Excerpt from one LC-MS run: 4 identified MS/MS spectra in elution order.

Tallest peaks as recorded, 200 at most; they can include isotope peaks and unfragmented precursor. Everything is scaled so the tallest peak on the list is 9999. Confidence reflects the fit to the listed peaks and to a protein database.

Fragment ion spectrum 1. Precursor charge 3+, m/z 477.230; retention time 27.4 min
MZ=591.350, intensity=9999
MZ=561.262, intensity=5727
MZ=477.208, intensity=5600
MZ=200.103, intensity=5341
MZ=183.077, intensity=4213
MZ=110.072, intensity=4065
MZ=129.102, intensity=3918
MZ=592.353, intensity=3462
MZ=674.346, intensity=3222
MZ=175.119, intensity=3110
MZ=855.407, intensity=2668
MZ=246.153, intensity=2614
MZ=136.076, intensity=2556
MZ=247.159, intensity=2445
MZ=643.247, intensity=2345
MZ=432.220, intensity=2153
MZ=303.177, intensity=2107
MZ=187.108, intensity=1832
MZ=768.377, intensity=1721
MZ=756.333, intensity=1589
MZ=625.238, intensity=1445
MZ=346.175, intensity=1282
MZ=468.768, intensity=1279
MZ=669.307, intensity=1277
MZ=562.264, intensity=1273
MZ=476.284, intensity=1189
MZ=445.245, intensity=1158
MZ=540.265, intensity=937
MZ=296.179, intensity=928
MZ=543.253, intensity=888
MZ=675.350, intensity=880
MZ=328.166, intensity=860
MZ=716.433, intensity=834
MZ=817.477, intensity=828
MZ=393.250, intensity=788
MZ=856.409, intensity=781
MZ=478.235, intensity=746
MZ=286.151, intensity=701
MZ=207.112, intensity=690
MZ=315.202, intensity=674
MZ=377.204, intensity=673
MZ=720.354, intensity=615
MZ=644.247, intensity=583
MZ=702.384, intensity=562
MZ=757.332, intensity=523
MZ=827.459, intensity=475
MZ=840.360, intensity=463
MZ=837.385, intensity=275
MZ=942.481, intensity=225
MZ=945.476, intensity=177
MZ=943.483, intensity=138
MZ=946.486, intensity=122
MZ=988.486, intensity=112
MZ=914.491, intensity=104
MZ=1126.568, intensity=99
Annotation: 175.119 (y1 +R); 303.177 (y2 +Q); 432.220 (y3 +E); 561.262 (y4 +E); 674.346 (y5 +L); 643.247 (b6); 756.333 (b7 +L); 286.151 (y2-NH3); 543.253 (y4-H2O); 625.238 (b6-H2O); 110.072 (immonium H); 562.264 (y4 iso1); 644.247 (b6 iso1); 675.350 (y5 iso1); 757.332 (b7 iso1)
Hits: {"AM[Oxidation]HESALLEEQR": "firm"}

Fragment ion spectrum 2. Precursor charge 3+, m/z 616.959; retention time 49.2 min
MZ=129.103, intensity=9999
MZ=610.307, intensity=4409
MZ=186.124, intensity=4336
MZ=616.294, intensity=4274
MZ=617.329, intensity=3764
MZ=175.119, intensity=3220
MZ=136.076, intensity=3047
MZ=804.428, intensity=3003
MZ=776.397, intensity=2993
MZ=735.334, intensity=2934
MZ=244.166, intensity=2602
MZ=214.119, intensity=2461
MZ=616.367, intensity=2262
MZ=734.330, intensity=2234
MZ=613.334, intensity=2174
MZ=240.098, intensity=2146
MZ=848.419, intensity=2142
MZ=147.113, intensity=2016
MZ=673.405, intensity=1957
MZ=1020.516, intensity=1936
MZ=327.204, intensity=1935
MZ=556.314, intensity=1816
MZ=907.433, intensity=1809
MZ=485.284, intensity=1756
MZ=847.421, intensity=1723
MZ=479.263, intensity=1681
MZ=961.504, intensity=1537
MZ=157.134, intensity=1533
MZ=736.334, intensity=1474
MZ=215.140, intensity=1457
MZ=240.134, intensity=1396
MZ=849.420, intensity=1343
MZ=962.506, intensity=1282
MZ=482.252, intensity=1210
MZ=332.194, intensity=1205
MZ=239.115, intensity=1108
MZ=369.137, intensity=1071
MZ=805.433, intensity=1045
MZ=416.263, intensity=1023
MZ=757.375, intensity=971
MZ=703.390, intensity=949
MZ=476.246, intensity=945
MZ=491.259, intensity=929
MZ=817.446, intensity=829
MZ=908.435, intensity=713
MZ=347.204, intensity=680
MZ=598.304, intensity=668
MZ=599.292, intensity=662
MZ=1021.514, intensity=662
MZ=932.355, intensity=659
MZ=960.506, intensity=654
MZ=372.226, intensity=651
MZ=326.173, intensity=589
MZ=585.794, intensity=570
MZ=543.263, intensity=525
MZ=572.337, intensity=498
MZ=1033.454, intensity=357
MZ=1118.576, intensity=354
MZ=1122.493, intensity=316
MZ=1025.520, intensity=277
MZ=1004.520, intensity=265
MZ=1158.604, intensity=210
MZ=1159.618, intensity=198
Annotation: 147.113 (y1 +K); 244.166 (y2 +P); 572.337 (y5 +QSL); 703.390 (y6 +M); 804.428 (y7 +T); 932.355 (b9); 129.103 (y1-H2O); 805.433 (y7 iso1)
Hits: {"AATENSENDITMQSLPK": "good"}
Probably mixed in: NVLMYGPPGTGK, 2+, precursor 617.32. Ions: 214.119 (b2); 327.204 (b3); 613.334 (y7); 776.397 (y8); 907.433 (y9); 1020.516 (y10)

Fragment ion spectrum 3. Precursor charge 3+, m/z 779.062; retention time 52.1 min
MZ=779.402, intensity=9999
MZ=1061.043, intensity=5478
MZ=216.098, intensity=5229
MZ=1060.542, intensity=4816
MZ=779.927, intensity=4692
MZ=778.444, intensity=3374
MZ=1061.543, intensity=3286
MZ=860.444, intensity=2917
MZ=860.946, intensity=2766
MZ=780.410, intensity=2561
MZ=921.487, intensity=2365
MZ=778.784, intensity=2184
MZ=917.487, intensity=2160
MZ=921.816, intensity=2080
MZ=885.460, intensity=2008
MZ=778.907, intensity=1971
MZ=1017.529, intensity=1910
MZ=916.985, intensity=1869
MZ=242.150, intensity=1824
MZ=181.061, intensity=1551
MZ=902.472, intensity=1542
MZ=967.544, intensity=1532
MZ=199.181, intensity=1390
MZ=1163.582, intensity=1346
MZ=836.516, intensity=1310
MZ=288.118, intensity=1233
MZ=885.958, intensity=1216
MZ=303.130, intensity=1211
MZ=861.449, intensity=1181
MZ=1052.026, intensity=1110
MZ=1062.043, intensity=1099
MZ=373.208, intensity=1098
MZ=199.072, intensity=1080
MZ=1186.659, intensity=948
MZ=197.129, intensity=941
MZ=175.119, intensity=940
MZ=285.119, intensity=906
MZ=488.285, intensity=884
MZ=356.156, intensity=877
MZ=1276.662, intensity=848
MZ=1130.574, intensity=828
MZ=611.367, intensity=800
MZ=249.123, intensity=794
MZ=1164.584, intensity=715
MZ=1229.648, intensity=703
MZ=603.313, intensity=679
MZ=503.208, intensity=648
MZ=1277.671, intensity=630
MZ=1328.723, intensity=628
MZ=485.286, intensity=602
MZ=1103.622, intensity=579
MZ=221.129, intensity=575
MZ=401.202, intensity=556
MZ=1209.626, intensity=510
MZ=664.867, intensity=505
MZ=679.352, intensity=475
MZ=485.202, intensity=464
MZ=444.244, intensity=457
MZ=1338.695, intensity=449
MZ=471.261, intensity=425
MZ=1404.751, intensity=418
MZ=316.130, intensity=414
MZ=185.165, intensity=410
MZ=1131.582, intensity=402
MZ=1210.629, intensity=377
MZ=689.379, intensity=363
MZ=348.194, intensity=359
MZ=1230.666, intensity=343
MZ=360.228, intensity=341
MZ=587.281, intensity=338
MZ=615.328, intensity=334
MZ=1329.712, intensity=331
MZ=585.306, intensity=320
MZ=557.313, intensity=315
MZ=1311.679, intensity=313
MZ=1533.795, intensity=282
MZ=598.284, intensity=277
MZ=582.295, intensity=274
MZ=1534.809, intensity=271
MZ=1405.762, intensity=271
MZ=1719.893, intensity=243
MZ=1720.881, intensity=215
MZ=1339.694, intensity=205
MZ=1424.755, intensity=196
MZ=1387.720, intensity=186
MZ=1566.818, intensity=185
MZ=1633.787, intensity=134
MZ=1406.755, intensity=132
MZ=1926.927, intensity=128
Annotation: 360.228 (y3 +NVK); 488.285 (y4 +Q); 603.313 (y5 +D); 902.472 (y8 +GNK); 1163.582 (y10 +NF); 582.295 (y10²⁺); 1276.662 (y11 +L); 1404.751 (y12 +K); 1533.795 (y13 +E); 1719.893 (y14 +W); 860.444 (y14²⁺); 916.985 (y15²⁺ +I); 1060.542 (y18²⁺ +SAE); 216.098 (b2 +SQ); 303.130 (b3 +S); 503.208 (b5 +AE); 471.261 (y4-NH3); 585.306 (y5-H2O); 1387.720 (y12-NH3); 1052.026 (y18-NH3²⁺); 199.072 (b2-NH3); 285.119 (b3-H2O); 356.156 (b4-H2O); 485.202 (b5-H2O); 598.284 (b6-H2O); 288.118 (SAE internal); 316.130 (WE internal); 401.202 (SAEI internal); 860.946 (y14²⁺ iso1); 861.449 (y14²⁺ iso2); 917.487 (y15²⁺ iso1); 1061.043 (y18²⁺ iso1); 1061.543 (y18²⁺ iso2); 1062.043 (y18²⁺ iso3); 1164.584 (y10 iso1); 1277.671 (y11 iso1); 1405.762 (y12 iso1); 1406.755 (y12 iso2); 1534.809 (y13 iso1)
Hits: {"SQSAEIWEKLNFGNKDQNVK": "firm"}
Probably mixed in: AAVLGENGRVLAGQTLDINMAGEPKPNRPK, 4+, precursor 779.92. Ions: 242.150 (b3); 611.367 (y5); 836.516 (y7); 1338.695 (y12)

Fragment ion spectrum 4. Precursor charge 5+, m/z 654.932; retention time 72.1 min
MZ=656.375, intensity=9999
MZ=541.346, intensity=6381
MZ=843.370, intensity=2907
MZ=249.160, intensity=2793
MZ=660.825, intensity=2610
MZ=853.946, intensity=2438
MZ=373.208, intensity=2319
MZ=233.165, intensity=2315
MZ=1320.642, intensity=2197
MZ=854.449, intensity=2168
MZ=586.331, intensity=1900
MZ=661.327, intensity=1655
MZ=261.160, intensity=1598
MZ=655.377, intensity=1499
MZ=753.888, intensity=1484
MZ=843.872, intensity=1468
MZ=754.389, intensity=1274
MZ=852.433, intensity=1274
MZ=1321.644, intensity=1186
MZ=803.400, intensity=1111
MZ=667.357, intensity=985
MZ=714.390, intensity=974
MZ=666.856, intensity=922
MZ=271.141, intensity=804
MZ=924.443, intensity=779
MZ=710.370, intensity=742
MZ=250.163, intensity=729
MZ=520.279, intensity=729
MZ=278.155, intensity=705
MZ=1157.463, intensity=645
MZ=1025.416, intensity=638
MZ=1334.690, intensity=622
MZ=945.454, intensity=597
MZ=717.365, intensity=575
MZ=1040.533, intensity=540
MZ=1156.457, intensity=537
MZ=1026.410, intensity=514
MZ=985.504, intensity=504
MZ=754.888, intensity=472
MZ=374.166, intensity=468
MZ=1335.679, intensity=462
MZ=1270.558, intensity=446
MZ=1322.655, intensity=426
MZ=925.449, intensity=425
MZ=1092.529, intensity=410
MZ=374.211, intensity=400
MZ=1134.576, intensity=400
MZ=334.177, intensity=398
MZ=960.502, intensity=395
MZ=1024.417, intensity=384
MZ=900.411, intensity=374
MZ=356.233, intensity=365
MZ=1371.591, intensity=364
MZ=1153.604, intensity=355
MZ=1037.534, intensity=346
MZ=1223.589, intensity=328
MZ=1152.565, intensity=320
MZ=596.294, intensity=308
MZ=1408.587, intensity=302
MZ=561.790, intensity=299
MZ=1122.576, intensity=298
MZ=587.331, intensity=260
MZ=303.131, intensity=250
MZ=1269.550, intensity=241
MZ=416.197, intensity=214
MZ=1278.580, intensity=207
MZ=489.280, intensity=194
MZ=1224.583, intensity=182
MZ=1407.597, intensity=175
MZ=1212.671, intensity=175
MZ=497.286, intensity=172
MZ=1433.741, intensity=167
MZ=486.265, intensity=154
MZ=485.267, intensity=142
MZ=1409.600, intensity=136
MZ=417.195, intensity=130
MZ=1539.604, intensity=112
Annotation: 373.208 (y3 +PEK); 520.279 (y4 +F); 985.504 (y8); 1122.576 (y9 +H); 561.790 (y9²⁺); 666.856 (y11²⁺ +PL); 710.370 (y12²⁺ +S); 753.888 (y13²⁺ +S); 853.946 (y15²⁺ +SL); 303.131 (b3 +STN); 374.166 (b4 +A); 1134.576 (b22-H2O²⁺); 334.177 (FVS internal); 374.211 (y3 iso1); 667.357 (y11²⁺ iso1); 754.389 (y13²⁺ iso1); 754.888 (y13²⁺ iso2); 854.449 (y15²⁺ iso1)
Hits: {"STNAGFTLGHGFQFVSLSSPLHNHTLFPEK": "good"}

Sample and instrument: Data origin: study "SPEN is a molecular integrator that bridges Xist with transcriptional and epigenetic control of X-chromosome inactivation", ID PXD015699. Derived from Mus musculus. The sample: material: nuclear extract; extract: GFP-trap immunoprecipitate. The protease here was trypsin. The mass spectrometer used was Q Exactive HF-X, with HCD as the fragmentation method.